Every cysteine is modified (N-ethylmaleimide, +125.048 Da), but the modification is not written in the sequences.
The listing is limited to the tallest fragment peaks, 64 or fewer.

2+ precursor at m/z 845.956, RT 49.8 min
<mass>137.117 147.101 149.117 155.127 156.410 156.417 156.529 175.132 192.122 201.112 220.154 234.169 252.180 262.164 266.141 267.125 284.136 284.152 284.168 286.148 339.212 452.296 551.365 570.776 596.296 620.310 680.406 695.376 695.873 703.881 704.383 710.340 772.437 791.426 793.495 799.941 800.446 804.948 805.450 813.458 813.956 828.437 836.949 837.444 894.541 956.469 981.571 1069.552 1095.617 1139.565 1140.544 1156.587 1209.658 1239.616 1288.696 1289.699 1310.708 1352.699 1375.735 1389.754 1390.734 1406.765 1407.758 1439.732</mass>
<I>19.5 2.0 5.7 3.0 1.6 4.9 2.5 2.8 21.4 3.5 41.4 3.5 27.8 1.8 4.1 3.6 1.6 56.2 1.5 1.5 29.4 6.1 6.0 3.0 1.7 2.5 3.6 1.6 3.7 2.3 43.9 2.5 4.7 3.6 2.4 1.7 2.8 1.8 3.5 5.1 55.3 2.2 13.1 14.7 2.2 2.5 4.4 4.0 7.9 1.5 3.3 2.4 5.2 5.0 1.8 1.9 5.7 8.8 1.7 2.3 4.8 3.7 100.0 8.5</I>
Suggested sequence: M(+15.99)K(+8.01)PTNNSTLEVISPK(+8.01) (firm)
Modifications: oxidation on M1, a heavy SILAC label on K2 and a heavy SILAC label on K15
Monoisotopic mass: 1689.8942 Da
Explained intensity: 85%
Bonds covered: 14 of 14
Protein match: Inositol-3-phosphate synthase (Inos, O97477)
Protein positions: 1-15
Precursor neutral mass: 1689.897 Da
Order not fixed by the main ion series: none
Peak identities:
155.127 y1
252.180 y2
339.212 y3
452.296 y4
551.365 y5
680.406 y6
793.495 y7
894.541 y8
981.571 y9
1095.617 y10
1209.658 y11
1310.708 y12
1407.758 y13
704.383 y13^2
772.437 y14^2
284.152 b2
596.296 b5
710.340 b6
1140.544 b10
570.776 b10^2
1239.616 b11
620.310 b11^2
1352.699 b12
1439.732 b13
137.117 y1-H2O
234.169 y2-H2O
1389.754 y13-H2O
1390.734 y13-NH3
695.376 y13-H2O^2
695.873 y13-NH3^2
220.154 b2-CH4SO
266.141 b2-H2O
267.125 b2-NH3
1288.696 b12-CH4SO
1375.735 b13-CH4SO
813.956 precursor-CH4SO^2
836.949 precursor-H2O^2
837.444 precursor-NH3^2
1289.699 b12-CH4SO iso1

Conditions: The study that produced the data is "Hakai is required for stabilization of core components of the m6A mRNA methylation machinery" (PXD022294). The sample derives from Drosophila melanogaster. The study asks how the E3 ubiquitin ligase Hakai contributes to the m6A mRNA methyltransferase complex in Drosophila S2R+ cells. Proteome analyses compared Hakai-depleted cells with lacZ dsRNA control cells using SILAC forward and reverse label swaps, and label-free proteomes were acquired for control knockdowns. Recorded for this sample: strain: S2R+; material: cells; silac mix: Hakai knockdown (heavy) vs lacZ control knockdown (light), forward. Proteins were subjected to digestion with trypsin. Which instrument and fragmentation? Q Exactive Plus and HCD.